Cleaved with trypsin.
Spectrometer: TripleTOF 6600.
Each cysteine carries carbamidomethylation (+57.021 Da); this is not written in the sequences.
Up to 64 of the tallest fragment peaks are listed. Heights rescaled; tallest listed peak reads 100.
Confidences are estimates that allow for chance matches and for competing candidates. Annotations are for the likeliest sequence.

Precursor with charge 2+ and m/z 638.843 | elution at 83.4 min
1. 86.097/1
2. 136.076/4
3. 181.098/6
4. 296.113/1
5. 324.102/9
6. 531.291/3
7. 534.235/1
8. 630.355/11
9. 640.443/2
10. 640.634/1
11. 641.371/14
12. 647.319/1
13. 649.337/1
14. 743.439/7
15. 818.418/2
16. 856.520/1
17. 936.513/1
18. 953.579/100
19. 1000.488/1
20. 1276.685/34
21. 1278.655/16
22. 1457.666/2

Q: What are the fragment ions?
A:
531.291: y5
630.355: y6
743.439: y7
856.520: y8
953.579: y9
324.102: b2
534.235: b4
647.319: b5
86.097: immonium L/I
136.076: immonium Y

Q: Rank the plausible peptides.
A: YCPLLVAIGDR (99%)